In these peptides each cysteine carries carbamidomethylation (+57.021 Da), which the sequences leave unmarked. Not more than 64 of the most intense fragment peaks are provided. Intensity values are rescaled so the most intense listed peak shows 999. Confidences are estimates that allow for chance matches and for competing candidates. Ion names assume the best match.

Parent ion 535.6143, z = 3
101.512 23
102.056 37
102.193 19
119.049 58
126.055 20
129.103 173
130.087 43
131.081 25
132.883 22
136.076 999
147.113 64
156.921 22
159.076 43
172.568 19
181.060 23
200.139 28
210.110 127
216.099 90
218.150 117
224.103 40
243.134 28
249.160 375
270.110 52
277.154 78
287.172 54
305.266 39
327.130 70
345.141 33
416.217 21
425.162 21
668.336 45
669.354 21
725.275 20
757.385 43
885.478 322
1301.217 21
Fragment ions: [(147.113, "y1"), (218.150, "y2"), (885.478, "y8"), (277.154, "b2"), (129.103, "y1-H2O"), (130.087, "y1-NH3"), (200.139, "y2-H2O"), (249.160, "a2"), (131.081, "internal-SA-CO"), (159.076, "internal-SA"), (216.099, "internal-SAG"), (243.134, "internal-LE"), (345.141, "internal-ESAG"), (668.336, "internal-PADRLD"), (102.056, "imm. E"), (136.076, "imm. Y")]
Candidates, best first: {"YLESAGVPADRLDAK": "90%"}
Mods: none
Monoisotopic mass: 1603.8206 Da
Mass error: +0.3 ppm
Matched intensity: 77%
Bonds covered: 4 of 14

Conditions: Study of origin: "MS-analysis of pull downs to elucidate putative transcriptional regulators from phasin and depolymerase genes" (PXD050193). Sample origin: Cupriavidus necator H16. Sample details: strain: Re2058/pCB113 (derived from H16); material: promoter pull-down eluate from crude protein extract; medium: mineral salts medium with canola oil and urea; treatment: promoter DNA pull-down. Protease used: trypsin. Note that the instrument was Q Exactive HF. Fragments with a clear isotope pattern were recalculated as singly charged ions.